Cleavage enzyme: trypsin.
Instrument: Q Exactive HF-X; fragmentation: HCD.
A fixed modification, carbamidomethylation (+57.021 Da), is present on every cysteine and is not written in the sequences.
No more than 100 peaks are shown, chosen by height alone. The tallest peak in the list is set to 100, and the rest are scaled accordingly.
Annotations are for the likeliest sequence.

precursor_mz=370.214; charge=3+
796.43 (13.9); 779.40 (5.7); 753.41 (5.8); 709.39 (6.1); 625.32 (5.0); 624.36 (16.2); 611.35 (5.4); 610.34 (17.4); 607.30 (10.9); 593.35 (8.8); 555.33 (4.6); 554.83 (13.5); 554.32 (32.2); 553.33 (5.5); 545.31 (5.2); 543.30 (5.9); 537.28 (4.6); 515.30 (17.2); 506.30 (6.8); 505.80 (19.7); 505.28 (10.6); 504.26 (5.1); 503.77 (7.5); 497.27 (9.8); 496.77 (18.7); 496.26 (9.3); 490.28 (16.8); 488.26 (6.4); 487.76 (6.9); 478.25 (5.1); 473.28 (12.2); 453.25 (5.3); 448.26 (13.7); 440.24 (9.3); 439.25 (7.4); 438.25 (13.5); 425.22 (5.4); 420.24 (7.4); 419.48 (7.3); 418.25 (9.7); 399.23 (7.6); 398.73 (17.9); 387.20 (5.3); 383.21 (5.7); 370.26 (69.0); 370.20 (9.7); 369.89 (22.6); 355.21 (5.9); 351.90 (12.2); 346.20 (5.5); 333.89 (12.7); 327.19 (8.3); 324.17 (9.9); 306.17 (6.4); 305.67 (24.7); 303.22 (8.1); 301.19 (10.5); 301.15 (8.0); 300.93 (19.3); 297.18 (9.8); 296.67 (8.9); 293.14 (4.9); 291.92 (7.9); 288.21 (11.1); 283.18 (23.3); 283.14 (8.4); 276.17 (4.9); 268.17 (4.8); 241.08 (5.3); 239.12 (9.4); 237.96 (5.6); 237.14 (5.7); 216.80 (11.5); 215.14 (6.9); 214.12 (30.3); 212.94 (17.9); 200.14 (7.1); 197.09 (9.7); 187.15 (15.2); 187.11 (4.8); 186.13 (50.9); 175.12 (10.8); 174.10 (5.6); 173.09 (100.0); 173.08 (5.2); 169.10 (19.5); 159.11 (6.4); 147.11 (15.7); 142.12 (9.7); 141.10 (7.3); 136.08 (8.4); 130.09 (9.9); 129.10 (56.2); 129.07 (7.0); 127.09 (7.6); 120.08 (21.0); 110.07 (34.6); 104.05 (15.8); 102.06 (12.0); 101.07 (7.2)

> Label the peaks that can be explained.
173.09 y2 | 301.19 y3 | 473.28 y5 | 610.34 y6 | 305.67 y6 2+ | 355.21 y7 2+ | 796.43 y8 | 398.73 y8 2+ | 448.26 y9 2+ | 505.28 y10 2+ | 214.12 b2 | 283.18 y3-H2O | 296.67 y6-H2O 2+ | 346.20 y7-H2O 2+ | 779.40 y8-NH3 | 496.77 y10-NH3 2+ | 197.09 b2-NH3 | 186.13 a2 | 283.14 internal NVS-H2O | 301.15 internal NVS | 324.17 internal SVH | 425.22 internal SVHT | 438.25 internal HTAK | 110.07 H immonium | 174.10 y2 13C | 306.17 y6 2+ 13C | 399.23 y8 2+ 13C | 439.25 internal HTAK 13C | 497.27 y10-NH3 2+ 13C | 611.35 y6 13C

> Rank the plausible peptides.
VNVSVHTAKPG
Match confidence: 0.99
Alternative assignments: none found

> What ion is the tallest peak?
That peak, m/z 173.09, is y2: the last 2 residues (PG), charge 1+.